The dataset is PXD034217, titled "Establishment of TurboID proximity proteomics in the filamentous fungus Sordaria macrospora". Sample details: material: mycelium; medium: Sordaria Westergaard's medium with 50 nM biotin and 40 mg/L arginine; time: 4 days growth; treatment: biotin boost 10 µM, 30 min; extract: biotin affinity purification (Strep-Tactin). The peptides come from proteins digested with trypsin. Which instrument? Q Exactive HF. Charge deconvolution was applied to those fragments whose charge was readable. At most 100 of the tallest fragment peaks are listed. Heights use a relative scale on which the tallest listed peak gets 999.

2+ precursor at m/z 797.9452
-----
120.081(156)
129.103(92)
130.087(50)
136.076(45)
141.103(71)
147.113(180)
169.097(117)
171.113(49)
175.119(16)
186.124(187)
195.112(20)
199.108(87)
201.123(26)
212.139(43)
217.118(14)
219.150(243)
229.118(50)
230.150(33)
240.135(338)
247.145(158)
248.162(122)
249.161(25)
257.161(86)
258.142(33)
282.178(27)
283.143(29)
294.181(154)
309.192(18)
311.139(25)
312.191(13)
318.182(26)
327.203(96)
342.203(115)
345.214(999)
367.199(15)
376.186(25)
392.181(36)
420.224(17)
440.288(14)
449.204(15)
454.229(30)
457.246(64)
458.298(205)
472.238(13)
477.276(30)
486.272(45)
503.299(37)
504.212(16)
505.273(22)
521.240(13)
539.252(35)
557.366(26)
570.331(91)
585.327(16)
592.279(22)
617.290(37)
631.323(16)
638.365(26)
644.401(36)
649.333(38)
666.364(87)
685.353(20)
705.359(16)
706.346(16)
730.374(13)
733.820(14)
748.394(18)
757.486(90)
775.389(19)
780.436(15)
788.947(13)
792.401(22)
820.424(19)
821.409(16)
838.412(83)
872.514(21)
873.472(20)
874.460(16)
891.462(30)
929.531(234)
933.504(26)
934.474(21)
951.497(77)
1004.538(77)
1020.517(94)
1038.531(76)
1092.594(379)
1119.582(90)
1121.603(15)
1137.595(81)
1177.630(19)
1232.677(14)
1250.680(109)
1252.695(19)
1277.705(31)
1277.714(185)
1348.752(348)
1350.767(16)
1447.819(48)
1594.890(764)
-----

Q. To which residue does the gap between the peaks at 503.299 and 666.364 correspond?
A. The gap is 163.065, which matches tyrosine (Y), residue mass 163.063.

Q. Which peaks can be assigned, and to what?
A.
147.113 → y1+ +K
248.162 → y2+ +T
345.214 → y3+ +P
458.298 → y4+ +L
557.366 → y5+ +V
644.401 → y6+ +S
757.486 → y7+ +L
872.514 → y8+ +D
929.531 → y9+ +G
1092.594 → y10+ +Y
1277.714 → y11+ +K[Carbamidomethyl]
1348.752 → y12+ +A
1447.819 → y13+ +V
247.145 → b2+ +FV
318.182 → b3+ +A
503.299 → b4+ +K[Carbamidomethyl]
666.364 → b5+ +Y
838.412 → b7+ +GD
951.497 → b8+ +L
1038.531 → b9+ +S
1137.595 → b10+ +V
1250.680 → b11+ +L
129.103 → y1-H2O+
130.087 → y1-NH3+
230.150 → y2-H2O+
327.203 → y3-H2O+
440.288 → y4-H2O+
486.272 → b4-NH3+
649.333 → b5-NH3+
934.474 → b8-NH3+
1020.517 → b9-H2O+
1119.582 → b10-H2O+
1232.677 → b11-H2O+
219.150 → a2+
638.365 → a5+
788.947 → precursor-H2O++
1594.890 → precursor+
171.113 → internal VA
199.108 → internal PT
201.123 → internal LS
229.118 → internal DL
257.161 → internal AK[Carbamidomethyl]
294.181 → internal LPT-H2O
312.191 → internal LPT
420.224 → internal AK[Carbamidomethyl]Y
449.204 → internal YGDL
521.240 → internal K[Carbamidomethyl]YGD
120.081 → imm. F
136.076 → imm. Y

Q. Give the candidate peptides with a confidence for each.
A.
  FVAK[Carbamidomethyl]YGDLSVLPTK | fairly high

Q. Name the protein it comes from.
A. Pyruvate carboxylase (SMACR_05967, A0A8S8ZUM7), residues 992 to 1005.

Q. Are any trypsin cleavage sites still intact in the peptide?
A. No.

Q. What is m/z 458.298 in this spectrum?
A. Peak m/z 458.298 -> y4+: the last 4 residues (LPTK), charge 1+.